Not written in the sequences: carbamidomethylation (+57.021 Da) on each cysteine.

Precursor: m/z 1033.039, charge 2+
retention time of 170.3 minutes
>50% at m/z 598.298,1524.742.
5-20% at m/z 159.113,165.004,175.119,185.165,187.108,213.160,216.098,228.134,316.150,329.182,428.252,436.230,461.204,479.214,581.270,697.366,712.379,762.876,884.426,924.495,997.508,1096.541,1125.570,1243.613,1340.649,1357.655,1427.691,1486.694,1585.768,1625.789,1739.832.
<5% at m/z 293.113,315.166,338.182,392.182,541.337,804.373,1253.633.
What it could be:
  VLINTPSSQGAIGDLYNFR: 0.99
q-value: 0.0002
Protein match: Aldehyde-alcohol dehydrogenase (Osc7112_5389, K9VR00)
Observed mass: 2064.063 Da
Order taken from the database: V1-L2, G10-A11, G13-D14, L15-Y16, N17-F18
Matched peaks:
m/z 175.12: y1
m/z 185.17: a2
m/z 213.16: b2
m/z 329.18: int(INT)
m/z 392.18: int(DLY)
m/z 436.23: y3
m/z 541.34: b5
m/z 712.38: y5
m/z 762.88: y14++
m/z 884.43: y7
m/z 997.51: y8
m/z 1125.57: y10
m/z 1253.63: y11
m/z 1340.65: y12
m/z 1427.69: y13
m/z 1524.74: y14
m/z 1625.79: y15
m/z 1739.83: y16

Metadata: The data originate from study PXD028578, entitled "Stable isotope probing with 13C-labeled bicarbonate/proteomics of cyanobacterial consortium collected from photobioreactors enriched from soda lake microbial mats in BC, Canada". The sample was sourced from Phormidium sp. OSCR. Digestion: trypsin. Spectra from Q Exactive, fragmentation method HCD.